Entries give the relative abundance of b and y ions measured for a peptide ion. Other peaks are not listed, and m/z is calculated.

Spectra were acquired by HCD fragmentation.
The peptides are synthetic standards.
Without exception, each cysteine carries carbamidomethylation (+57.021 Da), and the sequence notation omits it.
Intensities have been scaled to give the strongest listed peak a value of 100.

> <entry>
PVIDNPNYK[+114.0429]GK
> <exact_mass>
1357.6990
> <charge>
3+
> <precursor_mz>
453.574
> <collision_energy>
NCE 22
MZ & rel. int. & annotation \\
410.72 & 100 & y(6)^2 \\
539.28 & 68 & b(5) \\
609.34 & 67 & y(4) \\
446.27 & 38 & y(3) \\
204.13 & 21 & y(2) \\
723.38 & 18 & y(5) \\
197.13 & 17 & b(2) \\
425.24 & 17 & b(4) \\
750.38 & 12 & b(7) \\
581.80 & 8 & y(9)^2 \\
310.21 & 6 & b(3) \\
147.11 & 4 & y(1) \\
820.43 & 4 & y(6) \\
913.44 & 4 & b(8) \\
305.17 & 3 & y(4)^2 \\
636.34 & 3 & b(6) \\
467.74 & 2 & y(7)^2 \\

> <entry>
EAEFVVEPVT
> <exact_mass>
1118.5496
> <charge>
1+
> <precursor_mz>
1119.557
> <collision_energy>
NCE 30
MZ & rel. int. & annotation \\
576.27 & 100 & b(5) \\
330.13 & 73 & b(3) \\
316.19 & 70 & y(3) \\
477.20 & 64 & b(4) \\
675.33 & 44 & b(6) \\
201.09 & 23 & b(2) \\
219.13 & 18 & y(2) \\
445.23 & 11 & y(4) \\
804.38 & 10 & b(7) \\

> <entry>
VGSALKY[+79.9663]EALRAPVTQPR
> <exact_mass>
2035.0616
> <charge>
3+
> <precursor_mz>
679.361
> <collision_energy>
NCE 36
MZ & rel. int. & annotation \\
804.92 & 100 & y(13)^2 \\
740.87 & 87 & y(12)^2 \\
861.46 & 58 & y(14)^2 \\
697.40 & 36 & y(6) \\
768.44 & 24 & y(7) \\
554.83 & 23 & y(10)^2 \\
969.00 & 23 & y(17)^2 \\
896.98 & 21 & y(15)^2 \\
619.35 & 20 & y(11)^2 \\
940.49 & 16 & y(16)^2 \\
244.13 & 13 & b(3) \\
272.17 & 13 & y(2) \\
157.10 & 12 & b(2) \\
519.31 & 12 & y(9)^2 \\
315.17 & 9 & b(4) \\
462.77 & 9 & y(8)^2 \\
501.28 & 9 & y(4) \\
634.82 & 9 & b(11)^2 \\
175.12 & 8 & y(1) \\
931.48 & 5 & b(17)^2 \\
349.20 & 4 & y(6)^2 \\
670.34 & 4 & b(12)^2 \\
718.87 & 3 & b(13)^2 \\
882.96 & 3 & b(16)^2 \\
999.45 & 3 & b(9) \\
556.77 & 2 & b(10)^2 \\
428.25 & 1 & b(5) \\
600.35 & 1 & y(5) \\
799.38 & 1 & b(7) \\
818.93 & 1 & b(15)^2 \\
924.54 & 1 & y(8) \\

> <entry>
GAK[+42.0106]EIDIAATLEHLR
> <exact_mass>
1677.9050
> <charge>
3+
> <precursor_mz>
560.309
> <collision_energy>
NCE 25
MZ & rel. int. & annotation \\
690.88 & 100 & y(12)^2 \\
775.93 & 53 & y(13)^2 \\
626.36 & 51 & y(11)^2 \\
299.17 & 42 & b(3) \\
554.30 & 35 & y(4) \\
569.81 & 27 & y(10)^2 \\
541.30 & 20 & b(5) \\
839.47 & 20 & y(7) \\
768.44 & 19 & y(6) \\
910.51 & 18 & y(8) \\
428.21 & 11 & b(4) \\
667.39 & 11 & y(5) \\
512.30 & 10 & y(9)^2 \\
129.07 & 9 & b(2) \\
656.33 & 9 & b(6) \\
455.76 & 8 & y(8)^2 \\
769.41 & 8 & b(7) \\
384.72 & 7 & y(6)^2 \\
420.24 & 6 & y(7)^2 \\
420.73 & 6 & b(8)^2 \\
425.26 & 6 & y(3) \\
840.45 & 6 & b(8) \\
456.25 & 5 & b(9)^2 \\
911.48 & 5 & b(9) \\
1138.62 & 4 & y(10) \\
175.12 & 3 & y(1) \\
288.20 & 3 & y(2) \\
385.21 & 3 & b(7)^2 \\
1023.59 & 3 & y(9) \\
334.20 & 1 & y(5)^2 \\

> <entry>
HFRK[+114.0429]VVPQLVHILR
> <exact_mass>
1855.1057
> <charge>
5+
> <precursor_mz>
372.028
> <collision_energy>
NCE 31
MZ & rel. int. & annotation \\
269.68 & 100 & y(4)^2 \\
538.35 & 84 & y(4) \\
441.26 & 72 & b(6)^2 \\
401.29 & 71 & y(3) \\
391.72 & 52 & b(5)^2 \\
288.20 & 40 & y(2) \\
637.41 & 35 & y(5) \\
175.12 & 30 & y(1) \\
319.21 & 22 & y(5)^2 \\
750.50 & 21 & y(6) \\
375.75 & 15 & y(6)^2 \\
488.31 & 12 & y(8)^2 \\
325.87 & 7 & y(8)^3 \\
342.19 & 7 & b(4)^2 \\
285.13 & 6 & b(2) \\
878.56 & 6 & y(7) \\
881.51 & 6 & b(6) \\
294.51 & 5 & b(6)^3 \\
326.86 & 5 & b(7)^3 \\
489.79 & 5 & b(7)^2 \\
782.44 & 5 & b(5) \\
440.26 & 3 & b(10)^3 \\
553.81 & 3 & b(8)^2 \\
261.49 & 2 & b(5)^3 \\
439.78 & 2 & y(7)^2 \\
683.37 & 2 & b(4) \\

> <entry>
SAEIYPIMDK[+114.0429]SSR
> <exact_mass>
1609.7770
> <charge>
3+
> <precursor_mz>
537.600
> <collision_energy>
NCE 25
MZ & rel. int. & annotation \\
524.27 & 100 & y(8)^2 \\
605.80 & 76 & y(9)^2 \\
159.08 & 30 & b(2) \\
1047.53 & 24 & y(8) \\
288.12 & 21 & b(3) \\
837.39 & 20 & y(6) \\
726.86 & 15 & y(11)^2 \\
706.35 & 12 & y(5) \\
662.34 & 10 & y(10)^2 \\
419.20 & 9 & y(6)^2 \\
401.20 & 6 & b(4) \\
564.27 & 6 & b(5) \\
349.18 & 5 & y(3) \\
591.32 & 5 & y(4) \\
661.32 & 5 & b(6) \\
950.47 & 4 & y(7) \\
353.68 & 3 & y(5)^2 \\
1210.59 & 3 & y(9) \\
296.16 & 2 & y(4)^2 \\
475.74 & 2 & y(7)^2 \\
774.40 & 2 & b(7) \\
262.15 & 1 & y(2) \\
762.38 & 1 & y(12)^2 \\

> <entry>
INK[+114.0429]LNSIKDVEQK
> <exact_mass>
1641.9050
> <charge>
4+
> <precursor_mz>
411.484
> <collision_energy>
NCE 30
MZ & rel. int. & annotation \\
587.33 & 100 & y(10)^2 \\
530.79 & 95 & y(9)^2 \\
746.40 & 76 & y(6) \\
618.31 & 73 & y(5) \\
473.76 & 67 & y(8)^2 \\
147.11 & 56 & y(1) \\
373.71 & 52 & y(6)^2 \\
275.17 & 42 & y(2) \\
470.27 & 42 & b(3) \\
708.40 & 42 & y(11)^2 \\
228.13 & 41 & b(2) \\
503.28 & 30 & y(4) \\
472.60 & 28 & y(11)^3 \\
404.21 & 24 & y(3) \\
430.25 & 20 & y(7)^2 \\
235.64 & 19 & b(3)^2 \\
456.92 & 16 & b(11)^3 \\
510.61 & 14 & y(12)^3 \\
684.88 & 13 & b(11)^2 \\
946.52 & 13 & y(8) \\
1060.56 & 12 & y(9) \\
859.49 & 11 & y(7) \\
1173.65 & 8 & y(10) \\

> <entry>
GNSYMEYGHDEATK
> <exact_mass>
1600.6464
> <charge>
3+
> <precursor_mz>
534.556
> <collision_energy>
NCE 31
MZ & rel. int. & annotation \\
590.75 & 100 & y(10)^2 \\
715.80 & 45 & y(12)^2 \\
920.41 & 42 & y(8) \\
460.71 & 36 & y(8)^2 \\
672.28 & 36 & y(11)^2 \\
757.35 & 35 & y(7) \\
525.23 & 32 & y(9)^2 \\
172.07 & 30 & b(2) \\
1049.45 & 22 & y(9) \\
700.33 & 14 & y(6) \\
147.11 & 12 & y(1) \\
563.27 & 12 & y(5) \\
1180.49 & 11 & y(10) \\
379.18 & 10 & y(7)^2 \\
448.24 & 10 & y(4) \\
350.67 & 8 & y(6)^2 \\
248.16 & 7 & y(2) \\
259.10 & 7 & b(3) \\
319.20 & 7 & y(3) \\

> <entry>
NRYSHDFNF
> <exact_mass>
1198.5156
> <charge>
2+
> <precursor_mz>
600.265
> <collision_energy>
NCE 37
MZ & rel. int. & annotation \\
387.17 & 100 & b(6)^2 \\
773.33 & 27 & b(6) \\
329.66 & 20 & b(5)^2 \\
521.25 & 18 & b(4) \\
658.31 & 11 & b(5) \\
460.70 & 9 & b(7)^2 \\
271.15 & 6 & b(2) \\
517.73 & 6 & b(8)^2 \\
166.09 & 4 & y(1) \\
280.13 & 4 & y(2) \\
434.21 & 3 & b(3) \\
920.40 & 2 & b(7) \\
1034.44 & 1 & b(8) \\

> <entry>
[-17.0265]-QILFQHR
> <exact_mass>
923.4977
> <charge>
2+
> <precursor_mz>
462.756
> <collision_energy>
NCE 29
MZ & rel. int. & annotation \\
440.24 & 100 & y(3) \\
587.30 & 97 & y(4) \\
350.70 & 66 & y(5)^2 \\
312.18 & 59 & y(2) \\
294.16 & 50 & y(4)^2 \\
338.21 & 32 & b(3) \\
175.12 & 25 & y(1) \\
700.39 & 24 & y(5) \\
485.28 & 9 & b(4) \\
225.12 & 4 & b(2) \\
750.39 & 3 & b(6) \\
407.24 & 2 & y(6)^2 \\

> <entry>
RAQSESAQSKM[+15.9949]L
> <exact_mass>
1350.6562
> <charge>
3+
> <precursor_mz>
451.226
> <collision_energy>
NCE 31
MZ & rel. int. & annotation \\
572.28 & 100 & b(5) \\
494.26 & 97 & y(4) \\
659.31 & 81 & b(6) \\
443.24 & 78 & b(4) \\
356.20 & 61 & b(3) \\
279.14 & 35 & y(2) \\
622.32 & 35 & y(5) \\
730.35 & 31 & b(7) \\
780.39 & 30 & y(7) \\
407.23 & 28 & y(3) \\
330.16 & 24 & b(6)^2 \\
1073.53 & 17 & b(10) \\
693.36 & 16 & y(6) \\
945.44 & 15 & b(9) \\
858.41 & 14 & b(8) \\
228.15 & 13 & b(2) \\
132.10 & 9 & y(1) \\

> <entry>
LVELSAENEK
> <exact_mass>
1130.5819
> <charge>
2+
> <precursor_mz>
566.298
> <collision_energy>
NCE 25
MZ & rel. int. & annotation \\
919.44 & 100 & y(8) \\
213.16 & 58 & b(2) \\
677.31 & 44 & y(6) \\
790.39 & 32 & y(7) \\
342.20 & 28 & b(3) \\
590.28 & 14 & y(5) \\
1018.51 & 8 & y(9) \\
519.24 & 7 & y(4) \\
390.20 & 6 & y(3) \\
455.29 & 6 & b(4) \\
509.76 & 4 & y(9)^2 \\
147.11 & 3 & y(1) \\
339.16 & 3 & y(6)^2 \\
460.22 & 3 & y(8)^2 \\
276.16 & 2 & y(2) \\
542.32 & 2 & b(5) \\